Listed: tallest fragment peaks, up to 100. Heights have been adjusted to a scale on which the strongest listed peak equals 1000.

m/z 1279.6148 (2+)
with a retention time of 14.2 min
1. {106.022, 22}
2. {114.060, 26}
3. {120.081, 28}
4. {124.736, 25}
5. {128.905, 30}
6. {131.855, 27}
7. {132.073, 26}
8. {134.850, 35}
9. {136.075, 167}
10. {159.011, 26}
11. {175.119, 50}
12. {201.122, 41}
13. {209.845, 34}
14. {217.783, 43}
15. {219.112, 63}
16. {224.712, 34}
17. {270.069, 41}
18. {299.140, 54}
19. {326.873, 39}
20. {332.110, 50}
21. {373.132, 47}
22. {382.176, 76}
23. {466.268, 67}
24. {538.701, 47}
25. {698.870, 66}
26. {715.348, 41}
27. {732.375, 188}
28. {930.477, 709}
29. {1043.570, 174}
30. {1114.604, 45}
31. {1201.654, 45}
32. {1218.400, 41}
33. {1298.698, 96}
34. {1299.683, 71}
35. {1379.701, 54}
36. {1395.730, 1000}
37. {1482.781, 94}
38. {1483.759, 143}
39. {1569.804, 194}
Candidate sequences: {"FAYYTDDLSSPPSALPTPQFGQR": "firm, 99%"}
Formula: C117H168N28O37 | Monoisotopic mass: 2557.2125 Da | Intensity explained: 77% | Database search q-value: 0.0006 | Measured neutral mass: 2557.215 Da | Order not fixed by the main ion series: F1-A2, Y4-L8, P16-T17, P18-Q22
Annotated peaks: 120.08 [imm F], 136.08 [imm Y], 175.12 [y1], 201.12 [internal LS], 219.11 [b2], 332.11 [internal TDD], 382.18 [b3], 466.27 [internal PPSAL], 715.35 [y6-NH3], 732.38 [y6], 930.48 [y8], 1043.57 [y9], 1114.60 [y10], 1201.65 [y11], 1298.70 [y12], 1395.73 [y13], 1482.78 [y14], 1569.80 [y15]

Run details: The digestion used trypsin. Data acquired on Orbitrap Fusion Lumos.